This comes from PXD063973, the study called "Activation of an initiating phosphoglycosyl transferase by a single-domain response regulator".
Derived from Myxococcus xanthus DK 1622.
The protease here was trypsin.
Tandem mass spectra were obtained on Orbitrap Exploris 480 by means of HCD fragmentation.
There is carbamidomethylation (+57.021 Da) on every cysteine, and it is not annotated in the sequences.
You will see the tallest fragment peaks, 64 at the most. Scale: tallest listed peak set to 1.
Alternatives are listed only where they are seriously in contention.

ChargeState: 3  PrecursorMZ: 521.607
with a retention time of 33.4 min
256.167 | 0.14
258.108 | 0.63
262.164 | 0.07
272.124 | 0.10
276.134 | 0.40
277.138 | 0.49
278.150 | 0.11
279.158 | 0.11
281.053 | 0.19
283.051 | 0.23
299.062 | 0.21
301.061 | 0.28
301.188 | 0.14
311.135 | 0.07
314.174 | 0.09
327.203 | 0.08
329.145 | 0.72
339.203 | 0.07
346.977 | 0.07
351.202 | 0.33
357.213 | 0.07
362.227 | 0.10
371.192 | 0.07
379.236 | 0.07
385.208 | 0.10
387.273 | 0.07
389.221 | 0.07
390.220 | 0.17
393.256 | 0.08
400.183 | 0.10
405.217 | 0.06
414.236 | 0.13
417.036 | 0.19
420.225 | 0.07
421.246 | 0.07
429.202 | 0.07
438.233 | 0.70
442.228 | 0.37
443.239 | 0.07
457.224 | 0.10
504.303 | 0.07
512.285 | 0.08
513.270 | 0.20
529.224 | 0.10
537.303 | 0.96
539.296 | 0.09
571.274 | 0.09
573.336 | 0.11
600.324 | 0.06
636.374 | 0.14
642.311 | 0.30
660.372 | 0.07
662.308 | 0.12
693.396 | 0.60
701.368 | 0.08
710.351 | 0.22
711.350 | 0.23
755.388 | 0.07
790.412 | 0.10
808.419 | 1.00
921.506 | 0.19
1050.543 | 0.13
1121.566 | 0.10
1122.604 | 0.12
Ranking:
  DAAAIAEIDGVVSFGK (confidence 0.99)
Mods: none; Elemental formula: C69H111N17O24; Protein match: DNA-directed RNA polymerase subunit beta' (rpoC, Q1D7U2); Taxon: Myxococcus xanthus; Order not shown by the fragments: D1-A3, F14-K16
Fragment assignments: 256.17 (AAI internal); 258.11 (b3); 272.12 (DGV internal); 311.14 (b4-H2O); 327.20 (AAAI internal); 329.15 (b4); 351.20 (y3); 371.19 (DGVV internal); 385.21 (AIAE internal); 414.24 (a5); 420.23 (y4-H2O); 438.23 (y4); 442.23 (b5); 513.27 (b6); 537.30 (y5); 636.37 (y6); 642.31 (b7); 693.40 (y7); 755.39 (b8); 790.41 (y8-H2O); 808.42 (y8); 921.51 (y9); 1050.54 (y10); 1121.57 (y11)